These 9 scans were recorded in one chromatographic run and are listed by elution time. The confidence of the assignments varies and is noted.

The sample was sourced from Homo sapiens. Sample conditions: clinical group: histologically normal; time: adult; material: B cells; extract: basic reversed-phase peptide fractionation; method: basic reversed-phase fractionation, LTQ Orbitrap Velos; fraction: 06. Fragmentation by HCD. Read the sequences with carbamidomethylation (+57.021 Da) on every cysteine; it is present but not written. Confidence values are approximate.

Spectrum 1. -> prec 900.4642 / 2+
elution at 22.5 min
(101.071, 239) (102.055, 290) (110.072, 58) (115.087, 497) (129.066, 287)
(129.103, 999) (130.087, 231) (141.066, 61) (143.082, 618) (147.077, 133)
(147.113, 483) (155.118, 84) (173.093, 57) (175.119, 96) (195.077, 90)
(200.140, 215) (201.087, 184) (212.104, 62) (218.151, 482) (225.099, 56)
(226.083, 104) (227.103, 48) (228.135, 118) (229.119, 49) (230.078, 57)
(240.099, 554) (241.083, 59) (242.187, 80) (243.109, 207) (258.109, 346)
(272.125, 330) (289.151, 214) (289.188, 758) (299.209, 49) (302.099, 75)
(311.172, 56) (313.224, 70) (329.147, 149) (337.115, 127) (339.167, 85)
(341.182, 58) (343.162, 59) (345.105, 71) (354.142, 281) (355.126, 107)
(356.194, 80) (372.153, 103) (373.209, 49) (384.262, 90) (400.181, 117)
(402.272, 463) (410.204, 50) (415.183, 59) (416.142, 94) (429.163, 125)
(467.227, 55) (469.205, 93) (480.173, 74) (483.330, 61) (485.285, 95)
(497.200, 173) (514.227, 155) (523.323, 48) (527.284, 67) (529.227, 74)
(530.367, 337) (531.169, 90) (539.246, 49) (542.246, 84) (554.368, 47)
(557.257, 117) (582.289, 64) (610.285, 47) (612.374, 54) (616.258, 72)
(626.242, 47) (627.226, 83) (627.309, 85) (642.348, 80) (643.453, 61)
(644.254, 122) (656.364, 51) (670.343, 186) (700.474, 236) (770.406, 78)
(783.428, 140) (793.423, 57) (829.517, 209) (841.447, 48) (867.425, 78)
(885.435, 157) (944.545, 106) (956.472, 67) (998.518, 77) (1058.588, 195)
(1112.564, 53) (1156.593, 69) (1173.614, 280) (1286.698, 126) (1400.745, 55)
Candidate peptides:
  AAEQNLDNDEGLKIAAK: 99%
Mods: none
Intensity explained: 70%
Protein match: Programmed cell death 6-interacting protein (PDCD6IP, Q8WUM4)
Residues: 135-151
Precursor neutral mass: 1798.914 Da
Interpreted peaks: 101.071 (Q immonium); 102.055 (E immonium); 115.087 (a2); 129.103 (y1-18); 130.087 (y1-17); 143.082 (b2); 147.113 (y1); 173.093 (int. AE-28); 200.140 (y2-18); 201.087 (int. AE); 218.151 (y2); 228.135 (int. NL); 229.119 (int. LD); 230.078 (int. DN); 240.099 (int. EQ-18); 242.187 (int. LK); 243.109 (int. QN); 258.109 (int. EQ); 272.125 (b3); 289.188 (y3); 299.209 (int. GLK); 302.099 (int. DEG); 313.224 (int. KIA); 329.147 (int. AEQ); 343.162 (int. NLD); 345.105 (int. DND); 354.142 (int. EQN-18); 356.194 (int. QNL); 372.153 (int. EQN); 384.262 (y4-18); 400.181 (b4); 402.272 (y4); 415.183 (int. DEGL); 416.142 (int. NDEG); 497.200 (b5-17); 514.227 (b5); 530.367 (y5); 610.285 (b6-17); 627.309 (b6); 643.453 (y6); 700.474 (y7); 829.517 (y8); 944.545 (y9); 1058.588 (y10); 1156.593 (y11-17); 1173.614 (y11); 1286.698 (y12); 1400.745 (y13)

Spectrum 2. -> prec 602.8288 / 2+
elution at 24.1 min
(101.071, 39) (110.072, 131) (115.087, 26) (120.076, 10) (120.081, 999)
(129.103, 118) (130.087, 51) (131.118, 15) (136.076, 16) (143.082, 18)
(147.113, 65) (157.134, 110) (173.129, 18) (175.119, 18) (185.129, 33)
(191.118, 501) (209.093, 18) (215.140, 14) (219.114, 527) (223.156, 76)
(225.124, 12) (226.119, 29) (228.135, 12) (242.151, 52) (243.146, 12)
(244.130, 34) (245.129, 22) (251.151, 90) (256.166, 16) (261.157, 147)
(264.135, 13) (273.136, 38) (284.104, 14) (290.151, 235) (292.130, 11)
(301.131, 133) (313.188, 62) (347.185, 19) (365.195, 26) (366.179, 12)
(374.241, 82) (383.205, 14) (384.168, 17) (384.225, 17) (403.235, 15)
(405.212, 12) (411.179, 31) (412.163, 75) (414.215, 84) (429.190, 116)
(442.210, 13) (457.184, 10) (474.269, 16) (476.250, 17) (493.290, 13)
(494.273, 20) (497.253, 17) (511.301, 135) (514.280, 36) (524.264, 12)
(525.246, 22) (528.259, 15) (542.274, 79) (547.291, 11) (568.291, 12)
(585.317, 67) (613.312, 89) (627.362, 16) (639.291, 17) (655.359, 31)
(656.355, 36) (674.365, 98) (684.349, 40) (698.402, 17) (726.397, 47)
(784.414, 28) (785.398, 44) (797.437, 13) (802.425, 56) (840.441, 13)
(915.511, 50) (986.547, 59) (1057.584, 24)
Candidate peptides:
  FAALQYHINK: 99%
Mods: none
Intensity explained: 83%
Precursor neutral mass: 1203.643 Da
Interpreted peaks: 101.071 (Q immonium); 110.072 (H immonium); 115.087 (int. AA-28); 120.081 (F immonium); 129.103 (y1-18); 130.087 (y1-17); 136.076 (Y immonium); 143.082 (int. AA); 147.113 (y1); 157.134 (int. AL-28); 185.129 (int. AL); 191.118 (a2); 219.114 (b2); 223.156 (int. HI-28); 228.135 (int. IN); 242.151 (int. LQ); 243.146 (y2-18); 244.130 (y2-17); 251.151 (int. HI); 256.166 (int. AAL); 261.157 (y2); 264.135 (int. QY-28); 273.136 (int. YH-28); 290.151 (b3); 292.130 (int. QY); 301.131 (int. YH); 313.188 (int. ALQ); 365.195 (int. HIN); 374.241 (y3); 384.225 (int. AALQ); 403.235 (b4); 405.212 (int. LQY); 414.215 (int. YHI); 429.190 (int. QYH); 476.250 (int. ALQY); 493.290 (y4-18); 494.273 (y4-17); 511.301 (y4); 528.259 (int. YHIN); 542.274 (int. LQYH); 674.365 (y5); 785.398 (y6-17); 802.425 (y6); 915.511 (y7); 986.547 (y8); 1057.584 (y9)

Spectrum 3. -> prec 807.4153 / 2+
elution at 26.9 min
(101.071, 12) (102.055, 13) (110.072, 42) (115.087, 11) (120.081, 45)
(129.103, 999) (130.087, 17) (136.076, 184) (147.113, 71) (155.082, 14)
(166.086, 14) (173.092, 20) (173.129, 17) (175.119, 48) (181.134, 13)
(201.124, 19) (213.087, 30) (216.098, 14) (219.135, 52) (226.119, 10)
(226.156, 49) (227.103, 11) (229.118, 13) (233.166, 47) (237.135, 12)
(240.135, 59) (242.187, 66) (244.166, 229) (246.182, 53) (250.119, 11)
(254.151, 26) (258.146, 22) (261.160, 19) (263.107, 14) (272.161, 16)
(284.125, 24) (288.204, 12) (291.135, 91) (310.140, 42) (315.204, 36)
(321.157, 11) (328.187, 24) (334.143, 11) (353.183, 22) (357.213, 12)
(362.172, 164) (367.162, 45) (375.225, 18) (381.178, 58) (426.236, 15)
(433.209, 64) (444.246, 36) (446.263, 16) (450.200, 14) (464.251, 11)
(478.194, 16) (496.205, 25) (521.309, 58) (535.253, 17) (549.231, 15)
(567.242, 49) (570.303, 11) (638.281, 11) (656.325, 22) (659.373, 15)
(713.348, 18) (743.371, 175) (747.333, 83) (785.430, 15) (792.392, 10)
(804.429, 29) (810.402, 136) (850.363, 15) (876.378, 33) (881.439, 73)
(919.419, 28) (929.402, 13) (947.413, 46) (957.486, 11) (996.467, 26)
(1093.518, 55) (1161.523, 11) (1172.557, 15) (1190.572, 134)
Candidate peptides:
  (pyro)-QALKPPDAPGPDEAPK: 99%
Mods: cyclisation to pyroglutamate on the N-terminus
Intensity explained: 56%
Protein match: Neurabin-2 (PPP1R9B, Q96SB3)
Residues: 28-43
Precursor neutral mass: 1612.816 Da
Interpreted peaks: 101.071 (Q immonium); 102.055 (E immonium); 129.103 (y1-18); 130.087 (y1-17); 147.113 (y1); 155.082 (a2); 226.119 (int. APG); 226.156 (y2-18); 244.166 (y2); 284.125 (int. PDA); 310.140 (int. PPD); 315.204 (y3); 367.162 (int. PGPD); 381.178 (int. PPDA); 426.236 (y4-18); 444.246 (y4); 496.205 (int. PGPDE); 521.309 (b5); 535.253 (int. PPDAPG); 567.242 (int. PGPDEA); 656.325 (y6); 713.348 (y7); 792.392 (y8-18); 804.429 (b8); 810.402 (y8); 881.439 (y9); 996.467 (y10); 1093.518 (y11); 1172.557 (y12-18); 1190.572 (y12)

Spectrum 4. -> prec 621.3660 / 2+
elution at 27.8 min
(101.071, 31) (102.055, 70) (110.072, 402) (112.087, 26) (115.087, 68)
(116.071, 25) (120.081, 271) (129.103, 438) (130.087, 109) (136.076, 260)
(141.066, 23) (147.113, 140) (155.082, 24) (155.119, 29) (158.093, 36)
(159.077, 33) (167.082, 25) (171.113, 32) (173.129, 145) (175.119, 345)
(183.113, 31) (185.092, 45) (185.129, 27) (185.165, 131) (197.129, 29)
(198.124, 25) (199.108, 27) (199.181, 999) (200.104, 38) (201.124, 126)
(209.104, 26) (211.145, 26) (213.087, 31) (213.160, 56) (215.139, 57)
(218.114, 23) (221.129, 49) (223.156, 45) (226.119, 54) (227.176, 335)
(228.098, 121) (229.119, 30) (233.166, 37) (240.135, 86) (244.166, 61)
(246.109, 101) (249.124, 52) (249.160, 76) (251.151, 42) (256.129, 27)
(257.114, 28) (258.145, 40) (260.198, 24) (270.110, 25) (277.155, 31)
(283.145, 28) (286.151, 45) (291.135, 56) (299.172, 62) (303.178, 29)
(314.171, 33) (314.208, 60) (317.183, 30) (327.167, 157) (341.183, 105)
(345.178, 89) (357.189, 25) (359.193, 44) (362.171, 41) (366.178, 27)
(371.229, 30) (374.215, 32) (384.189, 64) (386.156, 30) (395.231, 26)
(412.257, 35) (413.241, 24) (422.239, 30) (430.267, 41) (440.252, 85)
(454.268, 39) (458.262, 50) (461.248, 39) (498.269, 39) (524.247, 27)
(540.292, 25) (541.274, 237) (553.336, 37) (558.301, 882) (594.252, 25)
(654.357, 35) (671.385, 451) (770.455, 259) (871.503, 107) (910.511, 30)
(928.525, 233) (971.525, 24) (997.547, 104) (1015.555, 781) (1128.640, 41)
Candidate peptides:
  LLSGTVLPSAQR: 65%
  ILSGTVLPSAQR: 30%
Precursor neutral mass: 1240.717 Da
Interpreted peaks for the leading candidate: 101.071 (Q immonium); 112.087 (R-17 immonium); 141.066 (int. GT-18); 158.093 (y1-17); 159.077 (int. GT); 167.082 (int. PS-18); 173.129 (int. LS-28); 175.119 (y1); 183.113 (int. LS-18); 185.092 (int. PS); 185.165 (int. VL-28); 199.181 (a2); 200.104 (int. AQ); 201.124 (int. LS); 211.145 (int. LP); 213.160 (int. VL); 227.176 (b2); 228.098 (int. SGT-18); 240.135 (int. LSG-18); 246.109 (int. SGT); 256.129 (int. PSA); 258.145 (int. LSG); 286.151 (y2-17); 303.178 (y2); 314.208 (b3); 345.178 (int. SGTV); 357.189 (y3-17); 359.193 (int. LSGT); 371.229 (b4); 374.215 (y3); 384.189 (int. PSAQ); 454.268 (b5-18); 461.248 (y4); 540.292 (y5-18); 541.274 (y5-17); 553.336 (b6-18); 558.301 (y5); 654.357 (y6-17); 671.385 (y6); 770.455 (y7); 871.503 (y8); 910.511 (y9-18); 928.525 (y9); 997.547 (y10-18); 1015.555 (y10); 1128.640 (y11)

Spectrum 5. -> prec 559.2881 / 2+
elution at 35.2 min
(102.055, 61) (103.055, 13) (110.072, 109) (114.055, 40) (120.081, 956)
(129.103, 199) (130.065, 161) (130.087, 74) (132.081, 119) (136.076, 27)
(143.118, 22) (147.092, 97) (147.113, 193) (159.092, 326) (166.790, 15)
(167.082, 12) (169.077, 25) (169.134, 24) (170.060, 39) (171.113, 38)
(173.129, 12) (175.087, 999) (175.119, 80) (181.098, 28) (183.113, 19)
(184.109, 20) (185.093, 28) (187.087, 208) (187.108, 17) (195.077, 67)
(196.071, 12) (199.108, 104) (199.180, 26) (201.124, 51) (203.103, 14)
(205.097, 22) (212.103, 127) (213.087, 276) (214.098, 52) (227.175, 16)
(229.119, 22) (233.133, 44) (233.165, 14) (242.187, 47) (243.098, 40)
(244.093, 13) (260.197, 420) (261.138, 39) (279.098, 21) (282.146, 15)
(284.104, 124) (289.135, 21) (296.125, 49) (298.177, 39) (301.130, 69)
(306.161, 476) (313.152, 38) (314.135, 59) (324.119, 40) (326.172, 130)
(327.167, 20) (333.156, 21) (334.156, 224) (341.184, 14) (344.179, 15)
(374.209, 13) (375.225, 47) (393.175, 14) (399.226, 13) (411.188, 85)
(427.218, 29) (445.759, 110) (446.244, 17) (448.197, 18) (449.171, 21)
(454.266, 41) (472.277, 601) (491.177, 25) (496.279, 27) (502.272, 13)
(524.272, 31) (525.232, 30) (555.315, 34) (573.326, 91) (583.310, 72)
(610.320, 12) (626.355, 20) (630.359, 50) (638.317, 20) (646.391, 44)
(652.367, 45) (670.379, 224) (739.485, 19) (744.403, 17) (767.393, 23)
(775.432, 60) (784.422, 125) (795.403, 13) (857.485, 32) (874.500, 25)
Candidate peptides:
  FWNPTPDIK: 99%
Mods: none
Intensity explained: 61%
Protein match: Oxysterol-binding protein-related protein 8 (OSBPL8, Q9BZF1)
Residues: 656-664
Precursor neutral mass: 1116.562 Da
Interpreted peaks: 120.081 (F immonium); 129.103 (y1-18); 130.087 (y1-17); 147.113 (y1); 159.092 (W immonium); 171.113 (int. PT-28); 181.098 (int. PT-18); 184.109 (int. NP-28); 185.093 (int. PD-28); 199.108 (int. PT); 201.124 (int. DI-28); 212.103 (int. NP); 213.087 (int. PD); 229.119 (int. DI); 242.187 (y2-18); 260.197 (y2); 296.125 (int. TPD-18); 301.130 (int. WN); 306.161 (a2); 313.152 (int. NPT); 314.135 (int. TPD); 326.172 (int. PDI); 334.156 (b2); 375.225 (y3); 411.188 (int. PTPD); 427.218 (int. TPDI); 448.197 (b3); 454.266 (y4-18); 472.277 (y4); 524.272 (int. PTPDI); 555.315 (y5-18); 573.326 (y5); 652.367 (y6-18); 670.379 (y6); 767.393 (y7-17); 784.422 (y7)

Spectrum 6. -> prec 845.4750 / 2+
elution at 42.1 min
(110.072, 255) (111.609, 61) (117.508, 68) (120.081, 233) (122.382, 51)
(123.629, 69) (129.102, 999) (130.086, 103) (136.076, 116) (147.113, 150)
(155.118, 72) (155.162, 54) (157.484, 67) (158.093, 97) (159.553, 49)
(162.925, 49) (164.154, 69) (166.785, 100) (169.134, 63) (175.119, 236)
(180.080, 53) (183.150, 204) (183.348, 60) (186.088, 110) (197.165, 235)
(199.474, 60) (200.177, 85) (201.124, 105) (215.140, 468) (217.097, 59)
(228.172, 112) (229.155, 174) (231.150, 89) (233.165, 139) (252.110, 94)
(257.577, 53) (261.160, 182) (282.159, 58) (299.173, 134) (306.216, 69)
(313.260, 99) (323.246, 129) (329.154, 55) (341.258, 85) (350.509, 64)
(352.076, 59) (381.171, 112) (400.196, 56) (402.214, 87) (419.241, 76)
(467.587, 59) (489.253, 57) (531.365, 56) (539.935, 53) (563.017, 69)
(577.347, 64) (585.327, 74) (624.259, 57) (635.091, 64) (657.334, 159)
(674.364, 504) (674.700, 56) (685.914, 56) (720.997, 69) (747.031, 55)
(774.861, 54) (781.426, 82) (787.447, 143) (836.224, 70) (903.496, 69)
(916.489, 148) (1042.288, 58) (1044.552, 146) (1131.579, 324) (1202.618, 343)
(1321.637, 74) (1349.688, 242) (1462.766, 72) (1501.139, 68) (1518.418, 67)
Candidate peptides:
  KVLFASQEIPASPFR: 99%
Mods: none
Intensity explained: 36%
Protein match: Filamin-B (FLNB, O75369)
Residues: 822-836
Precursor neutral mass: 1688.935 Da
Interpreted peaks: 120.081 (F immonium); 158.093 (y1-17); 175.119 (y1); 200.177 (a2); 228.172 (b2); 313.260 (a3); 323.246 (b3-18); 341.258 (b3); 402.214 (y3-17); 419.241 (y3); 657.334 (y6-17); 674.364 (y6); 781.426 (y14^2); 787.447 (y7); 903.496 (b8); 916.489 (y8); 1044.552 (y9); 1131.579 (y10); 1202.618 (y11); 1349.688 (y12); 1462.766 (y13)

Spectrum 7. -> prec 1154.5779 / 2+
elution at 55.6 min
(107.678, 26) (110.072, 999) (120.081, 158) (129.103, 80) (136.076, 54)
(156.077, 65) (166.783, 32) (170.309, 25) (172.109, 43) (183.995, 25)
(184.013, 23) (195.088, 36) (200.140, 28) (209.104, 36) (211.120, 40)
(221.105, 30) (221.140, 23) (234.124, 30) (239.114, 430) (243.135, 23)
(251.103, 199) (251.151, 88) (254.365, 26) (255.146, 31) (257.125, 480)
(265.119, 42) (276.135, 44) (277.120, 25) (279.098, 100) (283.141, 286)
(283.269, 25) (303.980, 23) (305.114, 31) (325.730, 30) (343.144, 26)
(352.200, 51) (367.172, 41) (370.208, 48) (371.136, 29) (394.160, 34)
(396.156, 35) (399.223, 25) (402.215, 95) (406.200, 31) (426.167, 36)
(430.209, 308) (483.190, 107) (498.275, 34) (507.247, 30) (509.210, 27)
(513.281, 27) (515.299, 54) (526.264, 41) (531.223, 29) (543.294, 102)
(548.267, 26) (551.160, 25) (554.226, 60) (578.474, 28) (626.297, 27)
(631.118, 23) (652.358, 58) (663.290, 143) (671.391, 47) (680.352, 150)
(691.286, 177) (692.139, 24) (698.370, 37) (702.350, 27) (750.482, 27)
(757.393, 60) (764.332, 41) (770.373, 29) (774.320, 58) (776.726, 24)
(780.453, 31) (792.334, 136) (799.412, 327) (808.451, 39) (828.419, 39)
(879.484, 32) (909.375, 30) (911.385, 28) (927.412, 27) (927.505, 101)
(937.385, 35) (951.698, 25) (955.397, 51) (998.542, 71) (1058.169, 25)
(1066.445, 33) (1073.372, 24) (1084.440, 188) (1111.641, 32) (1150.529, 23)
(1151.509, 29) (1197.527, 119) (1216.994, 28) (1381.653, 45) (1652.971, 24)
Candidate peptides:
  DYFGAHTYELLAKPGQFIHT: 99%
Mods: none
Intensity explained: 73%
Protein match: 6-phosphogluconate dehydrogenase, decarboxylating (PGD, P52209)
Residues: 448-467
Precursor neutral mass: 2307.141 Da
Interpreted peaks: 110.072 (H immonium); 120.081 (F immonium); 136.076 (Y immonium); 200.140 (int. AK); 209.104 (int. AH); 239.114 (y2-18); 243.135 (int. EL); 251.103 (a2); 251.151 (int. IH); 257.125 (y2); 265.119 (int. TY); 276.135 (int. QF); 279.098 (b2); 283.141 (int. PGQ); 352.200 (y3-18); 367.172 (int. GAHT); 370.208 (y3); 394.160 (int. TYE); 406.200 (int. YEL); 426.167 (b3); 430.209 (int. PGQF); 483.190 (b4); 507.247 (int. TYEL); 531.223 (int. HTYE); 543.294 (int. PGQFI); 554.226 (b5); 663.290 (a6); 680.352 (int. PGQFIH); 691.286 (b6); 774.320 (b7-18); 792.334 (b7); 799.412 (y7); 927.505 (y8); 937.385 (b8-18); 955.397 (b8); 998.542 (y9); 1084.440 (b9); 1197.527 (b10); 1381.653 (b12)

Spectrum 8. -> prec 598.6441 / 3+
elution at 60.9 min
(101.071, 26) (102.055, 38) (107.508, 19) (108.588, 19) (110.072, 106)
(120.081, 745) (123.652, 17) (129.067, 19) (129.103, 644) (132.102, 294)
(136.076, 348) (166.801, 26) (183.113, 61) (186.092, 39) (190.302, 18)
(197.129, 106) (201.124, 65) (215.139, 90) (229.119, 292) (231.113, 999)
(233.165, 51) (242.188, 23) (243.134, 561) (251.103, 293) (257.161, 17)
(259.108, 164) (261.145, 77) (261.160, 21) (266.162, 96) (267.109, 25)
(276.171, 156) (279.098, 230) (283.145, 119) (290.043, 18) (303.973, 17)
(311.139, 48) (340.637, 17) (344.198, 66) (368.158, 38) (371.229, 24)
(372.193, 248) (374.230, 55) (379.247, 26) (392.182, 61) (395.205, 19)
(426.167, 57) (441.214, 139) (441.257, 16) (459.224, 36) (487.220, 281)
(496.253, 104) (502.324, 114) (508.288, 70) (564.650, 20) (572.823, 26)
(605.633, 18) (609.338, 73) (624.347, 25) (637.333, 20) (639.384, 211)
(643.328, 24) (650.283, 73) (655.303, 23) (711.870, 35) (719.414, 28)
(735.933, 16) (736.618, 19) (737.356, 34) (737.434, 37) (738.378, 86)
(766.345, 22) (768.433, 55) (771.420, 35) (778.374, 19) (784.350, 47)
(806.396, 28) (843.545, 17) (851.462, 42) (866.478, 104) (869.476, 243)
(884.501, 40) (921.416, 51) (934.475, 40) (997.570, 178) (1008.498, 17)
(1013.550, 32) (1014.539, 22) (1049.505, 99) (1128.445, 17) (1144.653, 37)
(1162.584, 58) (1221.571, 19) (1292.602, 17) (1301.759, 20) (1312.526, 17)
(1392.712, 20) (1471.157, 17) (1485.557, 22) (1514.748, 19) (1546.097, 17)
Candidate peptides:
  (pyro)-QFLDYFKTEHKLEI: 99%
Mods: cyclisation to pyroglutamate on the N-terminus
Intensity explained: 73%
Protein match: Ubiquitin-like modifier-activating enzyme 1 (UBA1, P22314)
Residues: 974-987
Precursor neutral mass: 1792.910 Da
Interpreted peaks: 101.071 (Q immonium); 102.055 (E immonium); 110.072 (H immonium); 120.081 (F immonium); 132.102 (y1); 136.076 (Y immonium); 201.124 (int. LD-28); 229.119 (int. LD); 231.113 (a2); 233.165 (int. FL-28); 242.188 (int. KL); 243.134 (y2-18); 251.103 (int. DY-28); 259.108 (b2); 261.145 (y2); 261.160 (int. FL); 266.162 (int. HK); 267.109 (int. EH); 276.171 (int. FK); 279.098 (int. DY); 283.145 (int. YF-28); 311.139 (int. YF); 344.198 (a3); 368.158 (int. TEH); 371.229 (int. KLE); 372.193 (b3); 374.230 (y3); 379.247 (int. HKL); 392.182 (int. LDY); 395.205 (int. EHK); 426.167 (int. DYF); 459.224 (a4); 487.220 (b4); 496.253 (int. KTEH); 502.324 (y4); 508.288 (int. EHKL); 572.823 (y9^2); 639.384 (y5); 650.283 (b5); 711.870 (y11^2); 768.433 (y6); 851.462 (y7-18); 869.476 (y7); 997.570 (y8); 1292.602 (b10)

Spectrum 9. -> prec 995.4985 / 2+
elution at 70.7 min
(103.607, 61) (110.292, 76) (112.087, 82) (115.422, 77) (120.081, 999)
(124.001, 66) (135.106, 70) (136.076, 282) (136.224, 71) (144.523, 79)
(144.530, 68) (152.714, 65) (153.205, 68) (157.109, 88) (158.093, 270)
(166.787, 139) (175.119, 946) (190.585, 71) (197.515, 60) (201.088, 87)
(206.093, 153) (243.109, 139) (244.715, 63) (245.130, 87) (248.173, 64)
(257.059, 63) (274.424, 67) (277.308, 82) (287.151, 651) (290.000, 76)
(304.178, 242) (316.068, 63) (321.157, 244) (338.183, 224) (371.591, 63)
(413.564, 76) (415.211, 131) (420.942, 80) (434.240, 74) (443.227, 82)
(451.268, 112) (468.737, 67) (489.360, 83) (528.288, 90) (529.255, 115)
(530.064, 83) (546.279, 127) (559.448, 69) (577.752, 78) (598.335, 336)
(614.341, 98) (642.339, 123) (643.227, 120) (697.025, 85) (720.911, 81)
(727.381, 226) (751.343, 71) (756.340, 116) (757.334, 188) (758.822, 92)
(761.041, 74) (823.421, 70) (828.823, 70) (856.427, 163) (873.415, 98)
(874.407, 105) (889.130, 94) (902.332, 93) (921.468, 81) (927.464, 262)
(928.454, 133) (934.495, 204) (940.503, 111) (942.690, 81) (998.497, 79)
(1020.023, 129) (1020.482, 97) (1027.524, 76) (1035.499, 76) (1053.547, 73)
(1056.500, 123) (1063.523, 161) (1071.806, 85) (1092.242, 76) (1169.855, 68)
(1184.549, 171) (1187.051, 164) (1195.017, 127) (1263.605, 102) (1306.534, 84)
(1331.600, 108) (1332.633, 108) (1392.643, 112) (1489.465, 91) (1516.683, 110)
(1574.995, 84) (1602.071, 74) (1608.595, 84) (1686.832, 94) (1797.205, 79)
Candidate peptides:
  FRQNLFQEAEEFLYR: 99%
Mods: none
Intensity explained: 53%
Protein match: Proteasome activator complex subunit 2 (PSME2, Q9UL46)
Residues: 20-34
Precursor neutral mass: 1988.982 Da
Interpreted peaks: 112.087 (R-17 immonium); 120.081 (F immonium); 136.076 (Y immonium); 157.109 (y1-18); 158.093 (y1-17); 175.119 (y1); 201.088 (int. EA); 243.109 (int. QN); 287.151 (b2-17); 304.178 (b2); 321.157 (y2-17); 338.183 (y2); 415.211 (b3-17); 434.240 (y3-17); 451.268 (y3); 529.255 (b4-17); 546.279 (b4); 598.335 (y4); 642.339 (b5-17); 727.381 (y5); 856.427 (y6); 927.464 (y7); 934.495 (b7); 1056.500 (y8); 1063.523 (b8); 1184.549 (y9); 1263.605 (b10); 1392.643 (b11); 1686.832 (y13)